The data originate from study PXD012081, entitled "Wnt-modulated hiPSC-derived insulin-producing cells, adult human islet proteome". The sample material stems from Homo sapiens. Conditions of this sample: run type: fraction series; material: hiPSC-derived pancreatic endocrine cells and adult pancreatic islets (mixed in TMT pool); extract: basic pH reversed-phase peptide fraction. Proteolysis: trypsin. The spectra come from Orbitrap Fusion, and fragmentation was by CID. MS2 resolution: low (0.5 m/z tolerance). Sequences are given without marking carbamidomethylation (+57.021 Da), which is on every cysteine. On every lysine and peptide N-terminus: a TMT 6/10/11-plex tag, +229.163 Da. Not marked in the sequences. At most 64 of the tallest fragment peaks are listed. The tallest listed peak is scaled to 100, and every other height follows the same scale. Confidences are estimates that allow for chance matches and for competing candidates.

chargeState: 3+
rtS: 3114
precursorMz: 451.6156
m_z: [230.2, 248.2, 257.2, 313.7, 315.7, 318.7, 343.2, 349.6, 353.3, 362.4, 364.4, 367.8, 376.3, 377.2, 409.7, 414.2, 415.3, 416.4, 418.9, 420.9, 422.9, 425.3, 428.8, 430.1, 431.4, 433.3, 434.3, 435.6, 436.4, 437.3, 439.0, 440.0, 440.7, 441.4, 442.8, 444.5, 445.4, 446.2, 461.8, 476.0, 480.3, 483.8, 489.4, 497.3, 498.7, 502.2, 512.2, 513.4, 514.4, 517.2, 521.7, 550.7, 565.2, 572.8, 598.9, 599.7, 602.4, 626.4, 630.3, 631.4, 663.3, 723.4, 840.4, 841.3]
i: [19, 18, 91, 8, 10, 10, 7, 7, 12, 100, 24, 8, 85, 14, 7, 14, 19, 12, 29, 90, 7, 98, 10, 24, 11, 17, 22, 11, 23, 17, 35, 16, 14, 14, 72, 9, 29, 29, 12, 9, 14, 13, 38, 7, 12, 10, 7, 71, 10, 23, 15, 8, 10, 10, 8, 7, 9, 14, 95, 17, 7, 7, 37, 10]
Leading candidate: SEALPLHK 0.99
Modifications: only the fixed ones
Calculated mass: 1351.8229 Da
Precursor mass error: +1.5 ppm
Share of listed intensity explained: 53%
Bonds covered: 6 of 7
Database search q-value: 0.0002
From protein: Probable E3 ubiquitin-protein ligase HECTD4 (HECTD4, Q9Y4D8)
Peak labels:
mz,ion
362.4,y4(2+)
630.3,b4
257.2,y2(2+)
420.9,b6(2+)
376.3,y1
513.4,y2
489.4,b7(2+)
840.4,b6
446.2,b2
418.9,y5(2+)
364.4,b5(2+)
517.2,b3
631.4,b4 iso1
377.2,y1 iso1
626.4,y3
514.4,y2 iso1
315.7,b4(2+)
841.3,b6 iso1
313.7,y3(2+)
723.4,y4
409.7,y5-H2O(2+)